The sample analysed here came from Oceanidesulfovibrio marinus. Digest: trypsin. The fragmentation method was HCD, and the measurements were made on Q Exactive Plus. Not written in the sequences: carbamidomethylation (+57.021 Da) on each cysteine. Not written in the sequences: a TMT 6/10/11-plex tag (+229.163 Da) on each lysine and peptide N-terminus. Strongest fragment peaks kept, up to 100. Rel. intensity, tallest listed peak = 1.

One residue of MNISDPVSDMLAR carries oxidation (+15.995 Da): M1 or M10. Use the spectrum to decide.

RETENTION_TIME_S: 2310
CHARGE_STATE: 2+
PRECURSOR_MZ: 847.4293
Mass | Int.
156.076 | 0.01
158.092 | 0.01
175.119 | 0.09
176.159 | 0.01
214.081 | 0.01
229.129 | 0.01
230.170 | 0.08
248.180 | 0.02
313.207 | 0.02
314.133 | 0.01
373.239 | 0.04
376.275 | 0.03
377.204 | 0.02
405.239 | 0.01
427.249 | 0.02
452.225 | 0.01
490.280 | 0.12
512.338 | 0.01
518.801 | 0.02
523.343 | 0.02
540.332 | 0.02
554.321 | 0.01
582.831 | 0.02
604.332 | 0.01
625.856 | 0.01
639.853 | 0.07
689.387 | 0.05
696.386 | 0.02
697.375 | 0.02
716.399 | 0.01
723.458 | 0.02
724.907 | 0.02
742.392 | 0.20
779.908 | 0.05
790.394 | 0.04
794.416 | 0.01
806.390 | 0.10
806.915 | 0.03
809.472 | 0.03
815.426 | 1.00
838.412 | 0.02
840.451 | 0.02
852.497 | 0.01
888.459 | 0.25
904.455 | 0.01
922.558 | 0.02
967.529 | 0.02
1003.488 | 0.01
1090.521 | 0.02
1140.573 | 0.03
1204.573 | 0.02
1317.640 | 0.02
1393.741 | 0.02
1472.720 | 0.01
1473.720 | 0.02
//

For y4 at 490.280, b5 at 806.390 and y8 at 888.459, M1 gives a match and placement on M10 gives none. Modification site M1, peptide M[Oxidation]NISDPVSDMLAR.

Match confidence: secure
Labelled peaks: 175.12 [y1], 490.28 [y4], 888.46 [y8], 1003.49 [y9], 1090.52 [y10], 1317.64 [y12], 377.20 [b1], 604.33 [b3], 806.39 [b5], 1204.57 [b9], 158.09 [y1-NH3], 229.13 [y2-NH3], 427.25 [b2-CH4SO], 540.33 [b3-CH4SO], 742.39 [b5-CH4SO], 1140.57 [b9-CH4SO], 815.43 [p-CH4SO(2+)], 838.41 [p-H2O(2+)], 230.17 [intact tag]